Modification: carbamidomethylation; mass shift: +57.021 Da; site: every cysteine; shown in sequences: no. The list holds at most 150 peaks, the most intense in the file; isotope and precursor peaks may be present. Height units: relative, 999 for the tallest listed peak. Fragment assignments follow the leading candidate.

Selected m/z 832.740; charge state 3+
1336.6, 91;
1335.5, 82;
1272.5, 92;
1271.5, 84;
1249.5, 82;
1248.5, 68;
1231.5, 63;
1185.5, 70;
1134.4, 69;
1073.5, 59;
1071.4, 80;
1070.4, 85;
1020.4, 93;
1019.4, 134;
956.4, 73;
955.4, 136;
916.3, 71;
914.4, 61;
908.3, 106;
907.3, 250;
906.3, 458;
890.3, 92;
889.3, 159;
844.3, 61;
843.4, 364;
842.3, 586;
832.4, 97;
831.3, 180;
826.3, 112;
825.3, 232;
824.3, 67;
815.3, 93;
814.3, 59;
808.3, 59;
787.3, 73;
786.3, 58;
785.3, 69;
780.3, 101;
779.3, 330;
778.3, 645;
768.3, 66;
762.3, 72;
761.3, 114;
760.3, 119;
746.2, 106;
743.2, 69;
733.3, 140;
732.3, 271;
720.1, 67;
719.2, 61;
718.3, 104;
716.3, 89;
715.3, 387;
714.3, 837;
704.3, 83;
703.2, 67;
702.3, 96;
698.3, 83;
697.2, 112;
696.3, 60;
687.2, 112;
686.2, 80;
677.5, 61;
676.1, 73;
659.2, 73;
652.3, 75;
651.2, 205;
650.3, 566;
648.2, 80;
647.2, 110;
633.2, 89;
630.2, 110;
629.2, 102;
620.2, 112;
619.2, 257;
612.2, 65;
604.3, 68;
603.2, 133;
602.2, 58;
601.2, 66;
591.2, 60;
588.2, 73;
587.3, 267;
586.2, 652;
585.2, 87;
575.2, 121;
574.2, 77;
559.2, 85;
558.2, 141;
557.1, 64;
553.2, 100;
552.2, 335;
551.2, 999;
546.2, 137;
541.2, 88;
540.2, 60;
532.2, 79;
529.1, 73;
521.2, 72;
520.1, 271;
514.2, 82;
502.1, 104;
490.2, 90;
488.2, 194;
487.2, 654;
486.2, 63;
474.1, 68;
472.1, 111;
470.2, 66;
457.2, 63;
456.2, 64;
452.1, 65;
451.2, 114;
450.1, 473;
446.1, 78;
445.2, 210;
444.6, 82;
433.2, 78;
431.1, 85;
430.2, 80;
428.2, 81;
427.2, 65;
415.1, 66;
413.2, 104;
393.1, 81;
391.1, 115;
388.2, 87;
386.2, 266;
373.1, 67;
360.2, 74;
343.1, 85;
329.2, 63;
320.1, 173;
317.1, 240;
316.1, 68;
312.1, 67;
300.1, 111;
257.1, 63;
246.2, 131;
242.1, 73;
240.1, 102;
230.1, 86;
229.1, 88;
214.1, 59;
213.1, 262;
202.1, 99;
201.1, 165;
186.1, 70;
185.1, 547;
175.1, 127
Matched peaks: 175.1: y1, 185.1: a2, 213.1: b2, 229.1: y2-NH3, 246.2: y2, 360.2: b3, 393.1: y3, 450.1: y4, 451.2: y4 13C, 514.2: b5-H2O, 532.2: b5, 551.2: y5, 552.2: y5 13C, 585.2: b6-H2O, 603.2: b6, 604.3: b6 13C, 633.2: y6-NH3, 650.3: y6, 651.2: y6 13C, 704.3: a7 or y13^2, 714.3: b7-H2O, 715.3: b7-H2O 13C, 732.3: b7 or y14^2, 760.3: y7-H2O, 778.3: y7, 779.3: y7 13C, 889.3: y8-NH3, 890.3: y8-NH3 13C, 906.3: y8, 907.3: y8 13C, 914.4: b9-H2O, 1019.4: y9, 1020.4: y9 13C, 1134.4: y10, 1231.5: y11-NH3, 1335.5: y12
Top hit: VIFGDAEVTTGASNDLQQVTGM[+15.9949]AR 0.99
Source protein: ATP-dependent zinc metalloprotease FtsH (ftsH, Q10W04); Residues whose order the peaks leave open: V1-I2, G4-D5, E7-A12, S13-N14

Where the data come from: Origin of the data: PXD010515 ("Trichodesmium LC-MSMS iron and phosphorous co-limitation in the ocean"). The sample was sourced from Trichodesmium erythraeum IMS101. Recorded for this sample: strain: IMS101. Protease for the digest: trypsin. The experiment used Orbitrap Fusion as its mass spectrometer. Expect fragment mass errors of up to 0.5 m/z.